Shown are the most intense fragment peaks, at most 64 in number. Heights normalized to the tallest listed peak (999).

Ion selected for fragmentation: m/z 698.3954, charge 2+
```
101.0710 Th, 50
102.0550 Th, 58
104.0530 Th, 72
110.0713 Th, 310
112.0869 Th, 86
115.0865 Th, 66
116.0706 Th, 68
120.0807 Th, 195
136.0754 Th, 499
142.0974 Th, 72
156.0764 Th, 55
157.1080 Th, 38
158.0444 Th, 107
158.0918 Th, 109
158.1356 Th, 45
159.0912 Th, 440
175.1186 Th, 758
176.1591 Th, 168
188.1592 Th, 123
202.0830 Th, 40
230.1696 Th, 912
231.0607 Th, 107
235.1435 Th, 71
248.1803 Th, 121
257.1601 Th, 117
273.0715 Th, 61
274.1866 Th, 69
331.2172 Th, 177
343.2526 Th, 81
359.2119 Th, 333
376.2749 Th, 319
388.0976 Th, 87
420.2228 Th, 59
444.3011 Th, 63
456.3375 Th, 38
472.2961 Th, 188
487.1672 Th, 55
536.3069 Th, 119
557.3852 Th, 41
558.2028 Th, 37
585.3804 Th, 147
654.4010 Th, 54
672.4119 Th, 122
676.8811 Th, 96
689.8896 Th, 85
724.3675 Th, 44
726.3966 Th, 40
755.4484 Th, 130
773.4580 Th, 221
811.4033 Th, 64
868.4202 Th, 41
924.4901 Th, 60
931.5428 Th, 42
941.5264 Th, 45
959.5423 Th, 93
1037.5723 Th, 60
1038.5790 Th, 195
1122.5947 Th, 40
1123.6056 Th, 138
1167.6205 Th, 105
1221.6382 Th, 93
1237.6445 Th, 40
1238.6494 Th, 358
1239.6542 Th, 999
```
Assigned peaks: E immonium 102.0550, R-17 immonium 112.0869, Y immonium 136.0754, y1-18 157.1080, y1-17 158.0918, W immonium 159.0912, y1 175.1186, intact tag 230.1696, y2-17 257.1601, y2 274.1866, a1 331.2172, b1 359.2119, y3-17 420.2228, a2 444.3011, b2 472.2961, a3 557.3852, b3 585.3804, b4-18 654.4010, b4 672.4119, b5-18 755.4484, b5 773.4580, y6 811.4033, y7 924.4901, a6 931.5428, b6-18 941.5264, b6 959.5423, y8 1037.5723, b7 1122.5947
Top candidate: [TMT6plex]-ELLSTWYVR
Certainty: confident, 99%
Other possibilities: none in contention
Elemental formula: C63[13C]4H103N14[15N]O17
Theoretical neutral mass: 1394.7761 Da
Intensity explained: 52%
Bond coverage: 8 of 8
From protein: NACHT domain-containing protein (NEMVEDRAFT_v1g94204, A7RUS0)
Protein's organism: Nematostella vectensis
Measured neutral mass: 1394.776 Da
Order taken from the database: none

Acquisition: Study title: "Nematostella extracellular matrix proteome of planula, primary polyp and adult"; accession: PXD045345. Species sampled: Nematostella vectensis. Conditions of this sample: material: decellularized mesoglea (extracellular matrix). The protease here was trypsin. Instrument: Q Exactive.